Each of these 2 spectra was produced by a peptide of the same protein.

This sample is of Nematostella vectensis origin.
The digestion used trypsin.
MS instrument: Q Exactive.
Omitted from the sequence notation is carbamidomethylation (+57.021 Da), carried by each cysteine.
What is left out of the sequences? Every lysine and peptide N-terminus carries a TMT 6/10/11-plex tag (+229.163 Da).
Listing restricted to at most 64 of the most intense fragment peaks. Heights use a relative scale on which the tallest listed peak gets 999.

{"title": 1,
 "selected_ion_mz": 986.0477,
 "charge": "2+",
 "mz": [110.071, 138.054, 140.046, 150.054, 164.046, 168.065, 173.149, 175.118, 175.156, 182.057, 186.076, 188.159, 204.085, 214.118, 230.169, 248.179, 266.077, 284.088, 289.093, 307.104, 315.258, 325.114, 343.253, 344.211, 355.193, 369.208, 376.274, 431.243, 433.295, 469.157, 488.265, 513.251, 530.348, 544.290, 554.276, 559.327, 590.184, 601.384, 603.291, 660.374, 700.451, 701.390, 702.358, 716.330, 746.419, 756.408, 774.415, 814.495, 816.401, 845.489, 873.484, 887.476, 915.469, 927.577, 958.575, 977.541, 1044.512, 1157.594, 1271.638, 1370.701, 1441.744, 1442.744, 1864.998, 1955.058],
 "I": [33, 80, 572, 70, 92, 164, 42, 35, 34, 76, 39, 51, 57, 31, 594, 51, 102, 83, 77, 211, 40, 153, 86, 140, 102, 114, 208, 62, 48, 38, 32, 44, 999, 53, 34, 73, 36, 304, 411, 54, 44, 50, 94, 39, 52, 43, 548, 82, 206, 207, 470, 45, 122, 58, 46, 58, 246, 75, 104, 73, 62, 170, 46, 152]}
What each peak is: {"y1": 376.274, "y2": 433.295, "y3": 530.348, "y4": 601.384, "y5": 700.451, "y6": 814.495, "y7": 927.577, "b1": 344.211, "b2": 431.243, "b3": 488.265, "b4": 603.291, "b5": 702.358, "b6": 816.401, "b7": 915.469, "b8": 1044.512, "b9": 1157.594, "b10": 1271.638, "b11": 1370.701, "b12": 1441.744, "a7": 887.476, "intact tag": 230.169}
Assignment: NSGDVNVEINVAPGK
Assignment confidence: secure
Also possible: none close

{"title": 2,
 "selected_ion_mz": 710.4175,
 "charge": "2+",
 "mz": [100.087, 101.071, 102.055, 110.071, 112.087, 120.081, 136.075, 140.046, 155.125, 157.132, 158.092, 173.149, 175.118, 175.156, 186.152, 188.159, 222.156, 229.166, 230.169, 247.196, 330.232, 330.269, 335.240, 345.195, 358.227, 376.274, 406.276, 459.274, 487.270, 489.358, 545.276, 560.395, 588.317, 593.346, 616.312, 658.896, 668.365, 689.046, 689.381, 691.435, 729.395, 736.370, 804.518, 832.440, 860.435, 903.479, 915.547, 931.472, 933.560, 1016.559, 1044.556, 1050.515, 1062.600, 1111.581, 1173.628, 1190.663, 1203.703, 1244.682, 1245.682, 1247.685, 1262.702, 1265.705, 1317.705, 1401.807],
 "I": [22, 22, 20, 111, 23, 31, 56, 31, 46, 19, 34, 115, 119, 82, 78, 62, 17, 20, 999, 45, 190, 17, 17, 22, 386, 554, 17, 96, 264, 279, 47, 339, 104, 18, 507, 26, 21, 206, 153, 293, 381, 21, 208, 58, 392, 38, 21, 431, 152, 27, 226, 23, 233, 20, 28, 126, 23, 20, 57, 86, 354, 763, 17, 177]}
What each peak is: {"y1": 376.274, "y2": 489.358, "y3": 560.395, "y4": 691.435, "y5": 804.518, "y6": 933.560, "y7": 1062.600, "b1": 358.227, "b2": 487.270, "b3": 616.312, "b4": 729.395, "b5": 860.435, "b6": 931.472, "b7": 1044.556, "y6-H2O": 915.547, "a1": 330.232, "a2": 459.274, "a3": 588.317, "a5": 832.440, "a6": 903.479, "a7": 1016.559, "imm Q": 101.071, "imm E": 102.055, "intact tag": 230.169}
Assignment: QEELMALK
Assignment confidence: secure
Also possible: none close

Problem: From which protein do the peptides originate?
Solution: Keratin, type I cytoskeletal 9 (KRT9, P35527, Homo sapiens).

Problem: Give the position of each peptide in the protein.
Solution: QEELMALK (282-289), NSGDVNVEINVAPGK (303-317).

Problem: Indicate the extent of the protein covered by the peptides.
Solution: Sequence coverage is 4% (23 of 623 residues).